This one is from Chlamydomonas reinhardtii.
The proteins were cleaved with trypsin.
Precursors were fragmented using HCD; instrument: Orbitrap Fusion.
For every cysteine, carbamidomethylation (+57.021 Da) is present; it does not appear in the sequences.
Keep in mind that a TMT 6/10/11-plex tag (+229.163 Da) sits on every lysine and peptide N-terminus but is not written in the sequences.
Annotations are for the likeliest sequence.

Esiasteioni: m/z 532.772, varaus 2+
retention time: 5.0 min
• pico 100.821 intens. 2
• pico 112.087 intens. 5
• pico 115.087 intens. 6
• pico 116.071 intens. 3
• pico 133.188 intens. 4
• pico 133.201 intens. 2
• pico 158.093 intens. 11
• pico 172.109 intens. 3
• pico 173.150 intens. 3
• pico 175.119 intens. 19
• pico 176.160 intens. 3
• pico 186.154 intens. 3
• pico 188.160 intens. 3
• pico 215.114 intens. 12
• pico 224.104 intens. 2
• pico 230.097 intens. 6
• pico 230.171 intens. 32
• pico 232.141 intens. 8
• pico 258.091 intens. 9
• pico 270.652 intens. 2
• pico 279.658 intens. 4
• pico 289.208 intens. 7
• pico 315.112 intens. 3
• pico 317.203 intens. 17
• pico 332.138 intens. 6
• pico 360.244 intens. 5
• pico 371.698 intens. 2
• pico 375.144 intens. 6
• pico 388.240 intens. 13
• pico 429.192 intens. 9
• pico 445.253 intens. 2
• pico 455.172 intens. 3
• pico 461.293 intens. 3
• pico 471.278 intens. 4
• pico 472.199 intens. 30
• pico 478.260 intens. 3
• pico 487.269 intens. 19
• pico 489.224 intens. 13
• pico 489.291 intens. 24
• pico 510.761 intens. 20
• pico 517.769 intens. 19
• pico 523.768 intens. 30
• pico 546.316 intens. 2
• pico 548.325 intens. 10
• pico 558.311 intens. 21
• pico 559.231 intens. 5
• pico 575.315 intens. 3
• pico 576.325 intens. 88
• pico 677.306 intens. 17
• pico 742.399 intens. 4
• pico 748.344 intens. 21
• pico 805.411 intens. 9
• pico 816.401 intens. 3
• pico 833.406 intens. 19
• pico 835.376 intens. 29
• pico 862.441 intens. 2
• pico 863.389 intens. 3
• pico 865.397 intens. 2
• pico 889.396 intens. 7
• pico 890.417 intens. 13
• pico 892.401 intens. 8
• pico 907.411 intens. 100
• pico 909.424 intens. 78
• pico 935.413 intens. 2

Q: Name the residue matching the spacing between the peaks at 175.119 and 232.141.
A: The gap amounts to 57.022; the matching residue is glycine (G) at residue mass 57.021.

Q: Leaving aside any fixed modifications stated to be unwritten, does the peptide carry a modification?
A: Nope.

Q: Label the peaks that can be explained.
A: 112.087 -> Imm-R-NH3 | 158.093 -> y1-NH3+ | 175.119 -> y1+ | 215.114 -> y2-NH3+ | 230.097 -> int(PC-CO) | 230.171 -> cleaved tag | 232.141 -> y2+ | 258.091 -> int(PC) | 289.208 -> a1+ | 315.112 -> int(PCG) | 317.203 -> b1+ | 360.244 -> a2+ | 375.144 -> y3-NH3+ | 388.240 -> b2+ | 461.293 -> a3+ | 471.278 -> b3-H2O+ | 472.199 -> y4-NH3+ | 489.224 -> y4+ | 489.291 -> b3+ | 523.768 -> prec-H2O++ | 548.325 -> a4+ | 558.311 -> b4-H2O+ | 559.231 -> y5-NH3+ | 576.325 -> b4+ | 677.306 -> y6+ | 748.344 -> y7+ | 805.411 -> a6+ | 833.406 -> b6+ | 890.417 -> b7+

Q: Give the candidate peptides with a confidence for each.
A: SATSPCGR
Match probability: 98%

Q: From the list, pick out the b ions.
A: b1, b2, b3, b4, b6 and b7.

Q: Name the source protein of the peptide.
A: Pherophorin-C2 protein (Q3HTK5), residues 741 to 748; number of other genes with the same peptide: 2.